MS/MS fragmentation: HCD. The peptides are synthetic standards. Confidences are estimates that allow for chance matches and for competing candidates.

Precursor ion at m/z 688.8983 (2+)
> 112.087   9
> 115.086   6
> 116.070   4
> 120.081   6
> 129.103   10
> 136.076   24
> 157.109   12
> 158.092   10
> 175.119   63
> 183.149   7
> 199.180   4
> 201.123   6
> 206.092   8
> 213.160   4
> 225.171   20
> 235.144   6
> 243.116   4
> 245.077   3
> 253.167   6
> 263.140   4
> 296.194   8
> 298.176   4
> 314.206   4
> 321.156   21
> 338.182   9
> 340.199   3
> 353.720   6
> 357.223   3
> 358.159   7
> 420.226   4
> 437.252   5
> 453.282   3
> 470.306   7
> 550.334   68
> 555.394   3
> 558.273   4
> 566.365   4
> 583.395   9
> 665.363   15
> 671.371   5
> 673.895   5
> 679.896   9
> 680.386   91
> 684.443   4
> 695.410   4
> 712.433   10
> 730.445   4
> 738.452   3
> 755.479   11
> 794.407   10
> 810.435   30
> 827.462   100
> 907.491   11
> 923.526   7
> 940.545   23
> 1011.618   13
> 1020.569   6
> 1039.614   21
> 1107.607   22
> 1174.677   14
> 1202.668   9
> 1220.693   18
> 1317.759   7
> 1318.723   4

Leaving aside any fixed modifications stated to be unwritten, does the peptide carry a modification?
No, none.

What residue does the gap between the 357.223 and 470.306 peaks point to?
The match is leucine or isoleucine (L/I): gap 113.083, residue mass 113.084.

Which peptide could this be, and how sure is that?
RLSLLEDIVYR [almost certain, 99%]

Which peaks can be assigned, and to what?
175.119 y1 +R; 338.182 y2 +Y; 437.252 y3 +V; 550.334 y4 +I; 665.363 y5 +D; 794.407 y6 +E; 907.491 y7 +L; 1020.569 y8 +L; 1107.607 y9 +S; 1220.693 y10 +L; 357.223 b3 +RLS; 470.306 b4 +L; 583.395 b5 +L; 712.433 b6 +E; 827.462 b7 +D; 940.545 b8 +I; 1039.614 b9 +V; 1202.668 b10 +Y; 157.109 y1-H2O; 158.092 y1-NH3; 321.156 y2-NH3; 420.226 y3-NH3; 253.167 b2-NH3; 340.199 b3-NH3; 453.282 b4-NH3; 566.365 b5-NH3; 695.410 b6-NH3; 810.435 b7-NH3; 923.526 b8-NH3; 555.394 a5; 684.443 a6; 1011.618 a9; 1174.677 a10; 679.896 parent-H2O^2+; 680.386 parent-NH3^2+; 201.123 int. LS; 213.160 int. IV; 235.144 int. VY-CO; 245.077 int. ED; 263.140 int. VY; 296.194 int. LSL-H2O; 314.206 int. LSL; 358.159 int. LED; 112.087 immonium R-NH3; 136.076 immonium Y

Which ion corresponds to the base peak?
m/z 827.462, ion b7, the first 7 residues (RLSLLED), charge 1+.

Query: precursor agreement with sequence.
Expected m/z 688.8985; deviation -0.2 ppm.